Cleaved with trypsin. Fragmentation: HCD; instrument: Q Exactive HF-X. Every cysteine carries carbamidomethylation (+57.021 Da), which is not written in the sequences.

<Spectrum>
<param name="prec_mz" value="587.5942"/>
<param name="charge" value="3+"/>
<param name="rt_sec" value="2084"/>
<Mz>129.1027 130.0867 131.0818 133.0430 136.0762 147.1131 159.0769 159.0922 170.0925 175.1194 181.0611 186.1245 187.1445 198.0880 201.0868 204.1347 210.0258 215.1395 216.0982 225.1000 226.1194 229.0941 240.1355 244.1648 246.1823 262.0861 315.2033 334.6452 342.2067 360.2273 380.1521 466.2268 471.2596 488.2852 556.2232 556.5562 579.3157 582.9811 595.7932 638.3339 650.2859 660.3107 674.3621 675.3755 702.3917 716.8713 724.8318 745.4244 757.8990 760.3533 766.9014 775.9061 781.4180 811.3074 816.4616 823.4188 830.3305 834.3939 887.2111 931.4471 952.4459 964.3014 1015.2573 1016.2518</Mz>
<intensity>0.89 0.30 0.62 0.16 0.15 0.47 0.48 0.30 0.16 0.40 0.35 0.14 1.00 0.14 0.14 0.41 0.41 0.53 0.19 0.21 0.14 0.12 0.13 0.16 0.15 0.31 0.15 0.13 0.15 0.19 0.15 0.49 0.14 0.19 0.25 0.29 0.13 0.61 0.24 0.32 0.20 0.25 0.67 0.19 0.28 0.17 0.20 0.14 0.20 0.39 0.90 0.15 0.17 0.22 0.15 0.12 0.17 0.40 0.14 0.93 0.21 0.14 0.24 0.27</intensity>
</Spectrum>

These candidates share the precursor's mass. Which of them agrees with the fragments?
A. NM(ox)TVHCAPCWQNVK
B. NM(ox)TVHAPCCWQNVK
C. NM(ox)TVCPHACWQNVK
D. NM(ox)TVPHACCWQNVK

A: NM(ox)TVHCAPCWQNVK. Matches among the b and y ions: 12 for A, 8 for B, 8 for C and 8 for D.

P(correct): 0.99
Peak assignments:
147.1131 → y1
246.1823 → y2
360.2273 → y3
488.2852 → y4
674.3621 → y5
834.3939 → y6
931.4471 → y7
466.2268 → y7++
650.2859 → y10++
262.0861 → b2
380.1521 → b6++
830.3305 → b7
129.1027 → y1-H2O
130.0867 → y1-NH3
471.2596 → y4-NH3
198.0880 → b2-CH4SO
133.0430 → immonium C(cam)
159.0922 → immonium W